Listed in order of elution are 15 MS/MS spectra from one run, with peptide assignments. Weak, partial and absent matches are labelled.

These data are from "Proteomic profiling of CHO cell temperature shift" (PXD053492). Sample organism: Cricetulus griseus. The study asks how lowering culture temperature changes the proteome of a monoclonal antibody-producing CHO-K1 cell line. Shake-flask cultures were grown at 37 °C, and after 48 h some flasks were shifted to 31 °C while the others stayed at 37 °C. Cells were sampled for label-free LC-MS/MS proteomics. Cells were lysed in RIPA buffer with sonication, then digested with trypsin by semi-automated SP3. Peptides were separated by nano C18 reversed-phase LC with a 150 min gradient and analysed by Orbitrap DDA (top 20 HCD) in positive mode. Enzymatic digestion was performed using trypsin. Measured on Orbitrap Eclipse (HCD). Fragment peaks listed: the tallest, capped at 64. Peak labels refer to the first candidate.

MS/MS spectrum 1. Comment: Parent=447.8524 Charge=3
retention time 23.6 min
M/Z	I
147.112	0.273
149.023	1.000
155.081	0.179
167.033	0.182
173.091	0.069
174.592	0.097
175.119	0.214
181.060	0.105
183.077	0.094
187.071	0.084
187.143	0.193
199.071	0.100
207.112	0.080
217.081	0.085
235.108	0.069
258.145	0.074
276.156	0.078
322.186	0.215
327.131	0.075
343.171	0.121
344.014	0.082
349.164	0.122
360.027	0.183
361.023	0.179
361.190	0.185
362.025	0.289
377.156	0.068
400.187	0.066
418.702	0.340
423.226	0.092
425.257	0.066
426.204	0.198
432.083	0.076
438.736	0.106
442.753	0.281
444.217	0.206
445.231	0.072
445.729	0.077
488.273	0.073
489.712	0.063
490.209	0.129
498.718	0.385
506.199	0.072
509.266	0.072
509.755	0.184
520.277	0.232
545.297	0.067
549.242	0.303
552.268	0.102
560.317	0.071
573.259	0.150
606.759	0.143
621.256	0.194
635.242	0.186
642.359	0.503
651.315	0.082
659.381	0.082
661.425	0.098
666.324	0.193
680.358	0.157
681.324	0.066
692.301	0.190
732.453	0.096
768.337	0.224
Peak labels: 175.12: y(1) | 322.19: y(2) | 361.19: y(5) 2+ | 418.70: y(6) 2+ | 498.72: y(7) 2+ | 549.24: y(8) 2+ | 606.76: y(9) 2+ | 489.71: y(7)-H2O 2+ | 490.21: y(7)-NH3 2+ | 217.08: a(2)
Candidate sequences:
#1 EDTC[Carbamidomethyl]DRNEFR | 0.99
Cleavage: one end was not made by the enzyme

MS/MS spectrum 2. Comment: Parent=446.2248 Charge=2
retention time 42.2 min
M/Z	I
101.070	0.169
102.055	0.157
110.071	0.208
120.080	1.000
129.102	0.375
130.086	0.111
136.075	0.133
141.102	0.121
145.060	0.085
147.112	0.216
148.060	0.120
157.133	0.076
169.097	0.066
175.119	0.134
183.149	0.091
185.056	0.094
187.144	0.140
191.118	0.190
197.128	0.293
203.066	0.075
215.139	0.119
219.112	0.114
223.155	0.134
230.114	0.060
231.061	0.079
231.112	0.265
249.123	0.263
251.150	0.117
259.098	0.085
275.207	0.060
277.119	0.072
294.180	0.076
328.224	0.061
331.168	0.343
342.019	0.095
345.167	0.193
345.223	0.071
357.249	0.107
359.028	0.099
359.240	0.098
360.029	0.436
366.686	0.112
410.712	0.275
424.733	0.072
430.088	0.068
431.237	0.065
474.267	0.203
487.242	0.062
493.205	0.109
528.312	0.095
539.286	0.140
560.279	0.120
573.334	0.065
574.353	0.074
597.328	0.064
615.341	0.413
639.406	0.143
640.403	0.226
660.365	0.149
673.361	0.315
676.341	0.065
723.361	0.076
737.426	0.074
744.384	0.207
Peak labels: none
Candidate sequences: none found

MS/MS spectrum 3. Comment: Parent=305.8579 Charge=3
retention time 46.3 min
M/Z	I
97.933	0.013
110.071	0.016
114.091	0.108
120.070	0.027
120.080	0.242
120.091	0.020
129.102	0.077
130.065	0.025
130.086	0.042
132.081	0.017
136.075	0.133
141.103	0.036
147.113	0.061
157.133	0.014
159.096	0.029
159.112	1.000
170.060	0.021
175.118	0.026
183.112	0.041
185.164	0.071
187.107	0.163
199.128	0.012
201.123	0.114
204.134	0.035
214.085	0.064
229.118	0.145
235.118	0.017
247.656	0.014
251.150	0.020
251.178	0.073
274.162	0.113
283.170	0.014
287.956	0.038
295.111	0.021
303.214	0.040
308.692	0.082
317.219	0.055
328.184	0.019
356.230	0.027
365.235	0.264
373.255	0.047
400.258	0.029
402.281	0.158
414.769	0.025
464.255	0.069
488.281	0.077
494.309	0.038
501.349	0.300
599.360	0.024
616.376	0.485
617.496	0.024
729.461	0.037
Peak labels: 147.11: y(1) | 303.21: y(2) | 402.28: y(3) | 501.35: y(4) | 251.18: y(4) 2+ | 616.38: y(5) | 308.69: y(5) 2+ | 729.46: y(6) | 365.24: y(6) 2+ | 414.77: y(7) 2+ | 187.11: b(2) | 129.10: y(1)-H2O | 130.09: y(1)-NH3 | 356.23: y(6)-H2O 2+ | 159.11: a(2) | 201.12: int LD-CO | 229.12: int LD | 328.18: int VLD
Candidate sequences:
#1 SVLDVVRK | 0.99
Cleavage: one end was not made by the enzyme

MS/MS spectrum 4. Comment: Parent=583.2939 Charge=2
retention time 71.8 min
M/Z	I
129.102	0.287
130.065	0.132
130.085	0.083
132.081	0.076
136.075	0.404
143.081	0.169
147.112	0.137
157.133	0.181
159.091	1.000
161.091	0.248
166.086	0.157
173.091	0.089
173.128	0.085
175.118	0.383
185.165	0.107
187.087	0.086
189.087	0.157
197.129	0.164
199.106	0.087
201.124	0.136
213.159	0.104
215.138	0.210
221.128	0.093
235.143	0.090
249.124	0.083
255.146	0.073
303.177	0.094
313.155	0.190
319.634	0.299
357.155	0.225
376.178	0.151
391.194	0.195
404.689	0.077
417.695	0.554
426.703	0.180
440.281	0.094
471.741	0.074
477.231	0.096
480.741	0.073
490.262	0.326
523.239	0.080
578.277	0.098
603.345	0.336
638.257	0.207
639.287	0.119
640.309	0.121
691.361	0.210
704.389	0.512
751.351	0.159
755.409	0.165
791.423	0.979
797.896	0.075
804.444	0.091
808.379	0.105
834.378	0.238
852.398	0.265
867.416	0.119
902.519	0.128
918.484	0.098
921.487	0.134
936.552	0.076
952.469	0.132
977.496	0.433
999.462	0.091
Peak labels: 175.12: y(1) | 391.19: y(3) | 490.26: y(4) | 603.35: y(5) | 704.39: y(6) | 791.42: y(7) | 977.50: y(8) | 189.09: b(2) | 480.74: y(8)-NH3 2+ | 357.16: b(3)-H2O | 161.09: a(2) | 159.09: Imm-W
Candidate sequences:
#1 STWSTLVTDR | 0.99
Cleavage: one end was not made by the enzyme

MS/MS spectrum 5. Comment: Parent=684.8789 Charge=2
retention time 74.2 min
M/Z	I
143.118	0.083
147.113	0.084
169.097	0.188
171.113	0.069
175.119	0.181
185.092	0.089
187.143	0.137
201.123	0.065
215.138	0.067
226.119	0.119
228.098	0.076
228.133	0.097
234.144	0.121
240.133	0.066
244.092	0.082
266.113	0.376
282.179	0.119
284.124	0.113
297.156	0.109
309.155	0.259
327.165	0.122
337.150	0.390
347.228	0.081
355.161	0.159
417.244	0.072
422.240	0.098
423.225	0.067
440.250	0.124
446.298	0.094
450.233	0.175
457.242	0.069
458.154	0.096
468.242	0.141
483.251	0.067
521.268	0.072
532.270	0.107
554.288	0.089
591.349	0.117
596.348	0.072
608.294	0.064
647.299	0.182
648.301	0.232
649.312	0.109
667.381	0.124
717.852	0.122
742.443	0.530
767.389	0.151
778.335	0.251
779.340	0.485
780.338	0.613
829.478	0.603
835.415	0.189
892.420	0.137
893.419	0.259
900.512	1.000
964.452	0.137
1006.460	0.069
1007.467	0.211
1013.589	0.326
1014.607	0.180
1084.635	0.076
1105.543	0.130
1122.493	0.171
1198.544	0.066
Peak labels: 147.11: y(1) | 234.14: y(2) | 347.23: y(3) | 446.30: y(4) | 742.44: y(7) | 829.48: y(8) | 900.51: y(9) | 1013.59: y(10) | 1084.64: y(11) | 591.35: y(12) 2+ | 284.12: b(3) | 355.16: b(4) | 468.24: b(5) | 266.11: b(3)-H2O | 337.15: b(4)-H2O | 450.23: b(5)-H2O | 521.27: b(6)-H2O | 327.17: a(4) | 440.25: a(5) | 169.10: int PA | 185.09: int SP | 201.12: int LS | 226.12: int GPA | 228.13: int QV | 282.18: int PAL | 297.16: int PAQ
Candidate sequences:
#1 EGPALASPAQVLSK picked at isotope +1 | 0.99

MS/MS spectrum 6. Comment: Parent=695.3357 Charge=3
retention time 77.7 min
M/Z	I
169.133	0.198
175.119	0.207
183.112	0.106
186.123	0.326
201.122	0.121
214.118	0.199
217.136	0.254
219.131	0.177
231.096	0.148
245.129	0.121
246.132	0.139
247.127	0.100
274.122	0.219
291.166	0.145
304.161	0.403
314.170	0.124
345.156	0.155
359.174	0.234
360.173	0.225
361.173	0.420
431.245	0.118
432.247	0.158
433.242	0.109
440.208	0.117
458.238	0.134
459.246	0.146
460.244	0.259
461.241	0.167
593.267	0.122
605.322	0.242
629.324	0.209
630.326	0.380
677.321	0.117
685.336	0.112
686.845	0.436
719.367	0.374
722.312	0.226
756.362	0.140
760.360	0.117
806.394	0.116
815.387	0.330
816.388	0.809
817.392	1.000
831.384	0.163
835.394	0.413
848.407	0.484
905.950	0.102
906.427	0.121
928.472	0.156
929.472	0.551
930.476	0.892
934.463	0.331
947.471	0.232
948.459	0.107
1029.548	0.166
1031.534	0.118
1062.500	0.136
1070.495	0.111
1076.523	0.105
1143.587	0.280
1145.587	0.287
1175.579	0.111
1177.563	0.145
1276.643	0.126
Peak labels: 175.12: y(1) | 304.16: y(2) | 756.36: y(6) | 685.34: y(12) 2+ | 806.39: y(14) 2+ | 905.95: y(16) 2+ | 274.12: b(2) | 345.16: b(3)
Candidate sequences:
#1 LC[Carbamidomethyl]AQLEGLQN[Deamidated]TVTDHVER | 0.40
#2 LC[Carbamidomethyl]AQLEGLQ[Deamidated]NTVTDHVER | 0.30
The doubt is over which residue is modified.

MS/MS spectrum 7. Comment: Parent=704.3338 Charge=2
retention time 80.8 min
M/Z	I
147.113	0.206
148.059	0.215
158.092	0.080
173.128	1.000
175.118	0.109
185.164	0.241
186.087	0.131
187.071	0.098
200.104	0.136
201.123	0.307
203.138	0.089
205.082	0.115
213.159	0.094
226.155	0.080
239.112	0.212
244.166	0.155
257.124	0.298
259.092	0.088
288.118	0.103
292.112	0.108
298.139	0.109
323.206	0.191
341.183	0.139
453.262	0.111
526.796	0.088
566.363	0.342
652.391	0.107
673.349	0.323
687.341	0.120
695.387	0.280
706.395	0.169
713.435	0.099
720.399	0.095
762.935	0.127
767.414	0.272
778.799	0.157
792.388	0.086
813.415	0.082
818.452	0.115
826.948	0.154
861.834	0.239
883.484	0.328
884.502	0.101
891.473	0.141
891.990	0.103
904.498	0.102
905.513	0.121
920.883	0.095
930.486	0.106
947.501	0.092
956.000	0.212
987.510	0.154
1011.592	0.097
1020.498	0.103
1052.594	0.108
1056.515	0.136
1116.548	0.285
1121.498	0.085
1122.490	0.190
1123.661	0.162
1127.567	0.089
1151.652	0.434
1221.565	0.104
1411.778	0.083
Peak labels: 148.06: y(1) | 205.08: y(2) | 292.11: y(3) | 652.39: b(5) | 767.41: b(6) | 930.49: b(7) | 987.51: b(8) | 1116.55: b(9) | 187.07: y(2)-H2O
Candidate sequences:
#1 RPWLVDYGESGE | 0.90
Cleavage: one end was not made by the enzyme

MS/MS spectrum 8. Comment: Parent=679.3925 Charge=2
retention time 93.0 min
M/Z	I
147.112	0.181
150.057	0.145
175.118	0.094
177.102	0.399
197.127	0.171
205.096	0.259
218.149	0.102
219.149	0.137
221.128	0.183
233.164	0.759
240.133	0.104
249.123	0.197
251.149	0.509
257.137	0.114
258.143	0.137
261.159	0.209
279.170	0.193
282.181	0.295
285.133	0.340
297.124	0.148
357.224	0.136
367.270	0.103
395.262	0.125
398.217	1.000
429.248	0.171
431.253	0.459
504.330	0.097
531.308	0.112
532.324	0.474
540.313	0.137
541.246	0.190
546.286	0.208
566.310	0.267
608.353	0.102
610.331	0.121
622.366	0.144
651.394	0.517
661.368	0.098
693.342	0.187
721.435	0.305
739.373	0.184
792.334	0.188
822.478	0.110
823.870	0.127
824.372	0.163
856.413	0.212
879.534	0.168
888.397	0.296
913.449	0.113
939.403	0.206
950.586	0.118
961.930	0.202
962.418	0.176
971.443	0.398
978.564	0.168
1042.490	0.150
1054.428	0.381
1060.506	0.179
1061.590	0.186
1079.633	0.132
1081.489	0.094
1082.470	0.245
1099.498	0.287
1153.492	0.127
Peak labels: 279.17: y(2) | 357.22: b(3) | 622.37: b(6) | 721.44: b(7) | 822.48: b(8) | 978.56: b(10) | 540.31: b(11) 2+ | 261.16: y(2)-H2O | 431.25: b(9)-H2O 2+ | 531.31: b(11)-H2O 2+
Candidate sequences:
#1 RTVPPAVTGVTFL | 0.80

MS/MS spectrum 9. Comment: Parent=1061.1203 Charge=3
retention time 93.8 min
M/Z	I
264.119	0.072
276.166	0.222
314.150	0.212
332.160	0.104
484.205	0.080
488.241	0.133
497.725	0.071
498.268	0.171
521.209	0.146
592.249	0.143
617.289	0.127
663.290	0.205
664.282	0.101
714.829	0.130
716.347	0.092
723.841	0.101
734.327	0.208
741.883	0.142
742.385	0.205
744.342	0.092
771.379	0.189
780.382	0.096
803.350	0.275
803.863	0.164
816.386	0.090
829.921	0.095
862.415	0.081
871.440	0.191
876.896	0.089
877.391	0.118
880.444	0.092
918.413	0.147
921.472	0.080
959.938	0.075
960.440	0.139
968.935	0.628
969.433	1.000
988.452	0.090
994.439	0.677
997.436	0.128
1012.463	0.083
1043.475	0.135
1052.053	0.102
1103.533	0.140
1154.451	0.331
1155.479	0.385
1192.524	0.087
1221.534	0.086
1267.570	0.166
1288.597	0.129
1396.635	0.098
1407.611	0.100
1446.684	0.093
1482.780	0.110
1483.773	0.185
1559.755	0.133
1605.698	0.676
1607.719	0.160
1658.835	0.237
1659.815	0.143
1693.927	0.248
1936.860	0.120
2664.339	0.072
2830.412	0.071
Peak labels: 521.21: y(4) | 592.25: y(5) | 663.29: y(6) | 734.33: y(7) | 994.44: y(9) | 497.73: y(9) 2+ | 1154.45: y(10) | 1267.57: y(11) | 744.34: b(7) | 484.21: b(5)-H2O | 1221.53: b(12)-H2O | 716.35: a(7)
Candidate sequences:
#1 TGLDDLEASSSYSSNEQQLC[Carbamidomethyl]PYAAAGEC[Carbamidomethyl]R picked at isotope +2 | 0.85

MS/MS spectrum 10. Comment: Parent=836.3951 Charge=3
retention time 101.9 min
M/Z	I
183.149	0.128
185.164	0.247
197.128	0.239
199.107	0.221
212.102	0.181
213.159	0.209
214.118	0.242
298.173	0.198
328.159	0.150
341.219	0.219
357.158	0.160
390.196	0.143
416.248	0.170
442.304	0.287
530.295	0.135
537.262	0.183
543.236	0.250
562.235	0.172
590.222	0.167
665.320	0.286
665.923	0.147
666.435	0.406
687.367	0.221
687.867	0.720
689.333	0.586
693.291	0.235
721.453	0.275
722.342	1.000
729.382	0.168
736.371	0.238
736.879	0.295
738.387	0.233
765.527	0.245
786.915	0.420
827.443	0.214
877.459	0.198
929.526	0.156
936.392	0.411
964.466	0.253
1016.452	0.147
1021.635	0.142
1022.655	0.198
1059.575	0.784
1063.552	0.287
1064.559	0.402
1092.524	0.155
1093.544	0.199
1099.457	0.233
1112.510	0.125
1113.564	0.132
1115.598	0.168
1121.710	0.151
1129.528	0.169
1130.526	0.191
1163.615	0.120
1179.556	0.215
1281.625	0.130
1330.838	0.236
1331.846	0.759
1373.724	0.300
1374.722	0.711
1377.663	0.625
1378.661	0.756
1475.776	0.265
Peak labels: 390.20: y(4) | 537.26: y(5) | 665.32: y(7) | 722.34: y(8) | 964.47: y(10) | 1092.52: y(12) | 1179.56: y(13) | 1377.66: y(15) | 689.33: y(15) 2+ | 590.22: b(6) | 1016.45: b(10) | 1129.53: b(11) | 1112.51: b(11)-NH3 | 328.16: int NVN | 543.24: int PTSGAE | 1130.53: b(11) iso1 | 1378.66: y(15) iso1
Candidate sequences:
#1 GSDC[Carbamidomethyl]GIVNVNIPTSGAEIGGAFGGEK picked at isotope +1 | 0.85

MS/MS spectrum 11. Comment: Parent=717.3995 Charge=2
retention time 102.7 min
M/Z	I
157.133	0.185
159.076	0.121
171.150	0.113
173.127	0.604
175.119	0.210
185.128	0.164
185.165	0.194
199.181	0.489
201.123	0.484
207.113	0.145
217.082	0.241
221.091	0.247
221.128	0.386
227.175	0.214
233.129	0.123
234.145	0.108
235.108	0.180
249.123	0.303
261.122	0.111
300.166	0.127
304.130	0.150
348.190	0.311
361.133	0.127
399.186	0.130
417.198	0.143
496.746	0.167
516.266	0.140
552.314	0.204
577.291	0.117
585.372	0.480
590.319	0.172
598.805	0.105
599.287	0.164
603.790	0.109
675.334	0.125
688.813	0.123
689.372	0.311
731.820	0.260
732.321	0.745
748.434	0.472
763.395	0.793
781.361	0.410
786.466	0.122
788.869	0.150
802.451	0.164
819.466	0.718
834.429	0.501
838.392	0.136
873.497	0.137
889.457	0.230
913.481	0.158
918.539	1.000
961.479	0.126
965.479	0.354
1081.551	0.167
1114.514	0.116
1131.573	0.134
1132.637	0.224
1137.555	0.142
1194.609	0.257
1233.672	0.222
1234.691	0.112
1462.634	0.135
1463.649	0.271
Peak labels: 175.12: y(1) | 585.37: y(5) | 748.43: y(6) | 819.47: y(7) | 918.54: y(8) | 1132.64: y(10) | 1233.67: y(11) | 201.12: b(2) | 417.20: b(4) | 516.27: b(5) | 802.45: y(7)-NH3 | 399.19: b(4)-H2O | 173.13: a(2)
Candidate sequences:
#1 SITDVVAYPISLR | 0.99
Cleavage: one end was not made by the enzyme

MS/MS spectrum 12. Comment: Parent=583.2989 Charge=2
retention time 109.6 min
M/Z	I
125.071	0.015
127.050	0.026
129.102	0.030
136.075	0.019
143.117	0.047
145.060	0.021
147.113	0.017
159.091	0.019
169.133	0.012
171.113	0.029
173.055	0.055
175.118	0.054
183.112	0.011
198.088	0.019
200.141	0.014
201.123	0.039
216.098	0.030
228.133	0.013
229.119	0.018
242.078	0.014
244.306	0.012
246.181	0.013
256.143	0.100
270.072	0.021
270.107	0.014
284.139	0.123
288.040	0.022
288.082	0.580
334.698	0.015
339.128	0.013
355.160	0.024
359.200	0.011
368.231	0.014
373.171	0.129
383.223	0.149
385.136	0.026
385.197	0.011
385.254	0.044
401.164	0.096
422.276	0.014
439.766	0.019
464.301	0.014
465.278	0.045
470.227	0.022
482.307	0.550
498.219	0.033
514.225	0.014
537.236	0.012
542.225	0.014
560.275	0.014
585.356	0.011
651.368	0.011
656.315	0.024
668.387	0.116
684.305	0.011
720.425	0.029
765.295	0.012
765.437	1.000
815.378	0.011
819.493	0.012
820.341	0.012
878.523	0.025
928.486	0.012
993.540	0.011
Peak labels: none
Candidate sequences: unidentified

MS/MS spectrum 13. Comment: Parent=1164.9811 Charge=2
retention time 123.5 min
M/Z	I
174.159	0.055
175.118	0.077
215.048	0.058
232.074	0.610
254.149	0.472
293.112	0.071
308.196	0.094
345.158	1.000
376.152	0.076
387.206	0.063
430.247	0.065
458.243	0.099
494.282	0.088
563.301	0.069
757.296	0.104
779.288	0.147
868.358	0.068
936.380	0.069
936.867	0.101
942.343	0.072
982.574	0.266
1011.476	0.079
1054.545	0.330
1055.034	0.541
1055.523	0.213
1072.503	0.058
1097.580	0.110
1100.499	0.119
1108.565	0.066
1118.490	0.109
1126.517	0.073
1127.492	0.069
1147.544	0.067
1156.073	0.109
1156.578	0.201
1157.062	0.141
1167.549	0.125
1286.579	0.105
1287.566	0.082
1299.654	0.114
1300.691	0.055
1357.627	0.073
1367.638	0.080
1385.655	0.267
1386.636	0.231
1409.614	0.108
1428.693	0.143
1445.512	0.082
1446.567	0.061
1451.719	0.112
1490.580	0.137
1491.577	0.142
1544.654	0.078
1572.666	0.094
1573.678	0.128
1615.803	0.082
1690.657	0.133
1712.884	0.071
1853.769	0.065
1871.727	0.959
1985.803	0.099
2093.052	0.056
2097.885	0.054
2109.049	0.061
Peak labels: 757.30: y(6) | 1445.51: y(11) | 1871.73: y(15) | 2097.89: y(17) | 232.07: b(2) | 345.16: b(3) | 458.24: b(4) | 1409.61: b(12) | 1572.67: b(13) | 293.11: y(2)-H2O | 430.25: a(4) | 376.15: int PYD | 387.21: int C[Carbamidomethyl]LL | 1573.68: b(13) iso1
Candidate sequences:
#1 AC[Carbamidomethyl]LLPETVNMEEYPYDAEY and a sodium ion in place of a proton (+21.982 Da), position not fixed by the fragments | 0.40

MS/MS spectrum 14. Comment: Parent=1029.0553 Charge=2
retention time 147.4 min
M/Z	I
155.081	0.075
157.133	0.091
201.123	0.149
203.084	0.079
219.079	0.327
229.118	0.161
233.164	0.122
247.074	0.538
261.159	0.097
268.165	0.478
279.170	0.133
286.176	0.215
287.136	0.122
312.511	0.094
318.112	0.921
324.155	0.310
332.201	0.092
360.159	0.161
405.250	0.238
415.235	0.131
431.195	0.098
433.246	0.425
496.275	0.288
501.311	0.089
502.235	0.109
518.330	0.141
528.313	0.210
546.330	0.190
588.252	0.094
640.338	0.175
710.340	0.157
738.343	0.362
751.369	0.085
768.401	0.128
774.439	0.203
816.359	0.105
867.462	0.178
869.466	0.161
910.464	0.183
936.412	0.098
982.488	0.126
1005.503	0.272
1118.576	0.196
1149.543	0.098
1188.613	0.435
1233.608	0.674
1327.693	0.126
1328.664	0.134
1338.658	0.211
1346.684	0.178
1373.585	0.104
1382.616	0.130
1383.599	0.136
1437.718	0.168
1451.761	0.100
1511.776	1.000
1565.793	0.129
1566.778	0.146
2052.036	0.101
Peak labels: 279.17: y(2) | 774.44: y(7) | 1188.61: y(11) | 1511.78: y(14) | 286.18: b(3) | 433.25: b(4) | 546.33: b(5) | 869.47: b(8) | 1437.72: b(14) | 261.16: y(2)-H2O | 155.08: b(2)-H2O | 268.17: b(3)-H2O | 415.24: b(4)-H2O | 528.31: b(5)-H2O | 405.25: a(4) | 518.33: a(5) | 324.16: int PPE | 496.28: int PGILD
Candidate sequences:
#1 ATLFLPPEPGPYPGILDLF | 0.90
Cleavage: one end was not made by the enzyme

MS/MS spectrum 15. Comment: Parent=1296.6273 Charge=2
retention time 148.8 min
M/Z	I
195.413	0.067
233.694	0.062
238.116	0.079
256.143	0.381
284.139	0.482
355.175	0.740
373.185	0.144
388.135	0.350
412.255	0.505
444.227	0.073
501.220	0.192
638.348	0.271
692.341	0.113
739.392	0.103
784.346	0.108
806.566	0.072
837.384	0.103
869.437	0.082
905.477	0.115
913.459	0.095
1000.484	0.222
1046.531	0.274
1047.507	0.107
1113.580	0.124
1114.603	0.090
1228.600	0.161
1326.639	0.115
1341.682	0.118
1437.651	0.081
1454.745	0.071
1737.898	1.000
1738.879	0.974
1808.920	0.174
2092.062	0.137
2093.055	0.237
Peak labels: 412.26: y(4) | 638.35: y(6) | 739.39: y(7) | 913.46: y(9) | 1000.48: y(10) | 1113.58: y(11) | 1228.60: y(12) | 1341.68: y(13) | 1454.75: y(14) | 1737.90: y(17) | 869.44: y(17) 2+ | 1808.92: y(18) | 2092.06: y(20) | 1046.53: y(20) 2+ | 388.14: b(3) | 501.22: b(4) | 784.35: b(6) | 837.38: b(7)-H2O | 256.14: int PW-CO | 284.14: int PW | 355.18: int PWA | 2093.06: y(20) iso1
Candidate sequences:
#1 C[Pyro-carbamidomethyl]MLLPWAPADLLDLSSSTPEPPAK | 0.70